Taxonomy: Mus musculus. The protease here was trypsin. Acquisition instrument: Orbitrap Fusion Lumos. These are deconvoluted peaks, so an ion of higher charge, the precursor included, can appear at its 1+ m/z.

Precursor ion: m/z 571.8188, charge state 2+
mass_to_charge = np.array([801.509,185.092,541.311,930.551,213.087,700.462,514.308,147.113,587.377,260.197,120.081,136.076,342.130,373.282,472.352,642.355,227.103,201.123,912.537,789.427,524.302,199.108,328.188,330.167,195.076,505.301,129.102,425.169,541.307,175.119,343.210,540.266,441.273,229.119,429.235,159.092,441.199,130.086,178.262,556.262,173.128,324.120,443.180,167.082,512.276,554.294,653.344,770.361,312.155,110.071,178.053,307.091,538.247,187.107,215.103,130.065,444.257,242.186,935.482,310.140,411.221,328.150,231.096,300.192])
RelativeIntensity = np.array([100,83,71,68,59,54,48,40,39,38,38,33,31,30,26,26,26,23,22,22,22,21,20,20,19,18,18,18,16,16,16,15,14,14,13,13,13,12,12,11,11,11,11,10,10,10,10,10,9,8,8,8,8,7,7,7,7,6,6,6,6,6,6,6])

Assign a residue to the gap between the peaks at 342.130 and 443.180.
The gap amounts to 101.050; the matching residue is threonine (T) at residue mass 101.048.

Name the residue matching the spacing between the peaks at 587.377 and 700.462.
The observed gap, 113.085, agrees with the residue mass of leucine or isoleucine (L/I), 113.084.

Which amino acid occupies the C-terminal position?
K (lysine).

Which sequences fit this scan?
DPETLDVLLK - 99%

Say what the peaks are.
y1-H2O = 129.102 | y1-NH3 = 130.086 | y1 = 147.113 | a2 = 185.092 | int(DV-CO) = 187.107 | b2-H2O = 195.076 | int(PE-CO) = 199.108 | int(LD-CO) = 201.123 | b2 = 213.087 | int(DV) = 215.103 | int(PE) = 227.103 | int(LD) = 229.119 | int(ET) = 231.096 | y2-H2O = 242.186 | y2 = 260.197 | int(PET-H2O) = 310.140 | int(TLD-H2O) = 312.155 | b3-H2O = 324.120 | int(PET) = 328.150 | int(LDV) = 328.188 | int(TLD) = 330.167 | b3 = 342.130 | y3 = 373.282 | b4-H2O = 425.169 | int(TLDV) = 429.235 | int(LDVL) = 441.273 | b4 = 443.180 | y4 = 472.352 | y9-H2O++ = 505.301 | y9++ = 514.308 | b5-H2O = 538.247 | b5 = 556.262 | y5 = 587.377 | y6 = 700.462 | b7 = 770.361 | y7 = 801.509 | y8-H2O = 912.537 | y8 = 930.551

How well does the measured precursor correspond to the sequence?
Calc. m/z 571.8188, error 0.0 ppm.

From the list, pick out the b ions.
b2, b3, b4, b5 and b7.

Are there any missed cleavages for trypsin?
None were missed.